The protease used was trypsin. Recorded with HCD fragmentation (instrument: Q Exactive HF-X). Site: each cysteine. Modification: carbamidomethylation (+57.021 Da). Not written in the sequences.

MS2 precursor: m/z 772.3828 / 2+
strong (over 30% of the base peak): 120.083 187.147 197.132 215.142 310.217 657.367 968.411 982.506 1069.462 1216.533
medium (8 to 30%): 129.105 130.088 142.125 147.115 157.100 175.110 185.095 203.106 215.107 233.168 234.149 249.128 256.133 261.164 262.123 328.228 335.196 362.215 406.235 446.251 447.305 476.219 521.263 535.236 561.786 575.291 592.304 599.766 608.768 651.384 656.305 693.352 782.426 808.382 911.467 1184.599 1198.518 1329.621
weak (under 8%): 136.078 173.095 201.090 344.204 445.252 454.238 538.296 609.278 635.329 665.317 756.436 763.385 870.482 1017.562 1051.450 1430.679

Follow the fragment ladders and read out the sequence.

A neutral mass of 1542.751 Da follows from the precursor at m/z 772.3828 with charge 2+.

The y-ion series, read from the C-terminus, with a start of 19.018 (water plus a proton):
y1 147.115: +128.097 = K
y2 234.149: +87.034 = S
y3 335.196: +101.047 = T
y4 406.235: +71.039 = A
y5 521.263: +115.028 = D
y6 592.304: +71.041 = A
y7 693.352: +101.048 = T
y8 808.382: +115.030 = D
y9 968.411: +160.029 = C(+57.02)
y10 1069.462: +101.051 = T
y11 1216.533: +147.071 = F
y12 1329.621: +113.088 = L/I
y13 1430.679: +101.058 = T
Spacing between the final y ion and MH+: 113.08 = L/I

b series, N-terminal end first, starting from the mass of a proton (1.007):
b2 215.142: +214.135 = possibly L/I + T
b3 328.228: +113.086 = L/I

This spectrum was matched to ITLFTCDTADATSK, which has a computed mass of 1542.724 Da. The steps do not tell L from I, so the letters chosen there are not shown by the ladders.

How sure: 99%
Fragment matches: 120.083 = imm F | 129.105 = y1-H2O | 130.088 = y1-NH3 | 147.115 = y1 | 173.095 = TA internal | 187.147 = a2 | 197.132 = b2-H2O | 215.142 = b2 | 233.168 = LF-CO internal | 234.149 = y2 | 249.128 = FT internal | 261.164 = LF internal | 310.217 = b3-H2O | 328.228 = b3 | 335.196 = y3 | 344.204 = TLF-H2O internal | 362.215 = TLF internal | 406.235 = y4 | 521.263 = y5 | 535.236 = y10 2+ | 592.304 = y6 | 599.766 = y11-H2O 2+ | 608.768 = y11 2+ | 656.305 = y12-H2O 2+ | 665.317 = y12 2+ | 693.352 = y7 | 808.382 = y8 | 968.411 = y9 | 1051.450 = y10-H2O | 1069.462 = y10 | 1198.518 = y11-H2O | 1216.533 = y11 | 1329.621 = y12 | 1430.679 = y13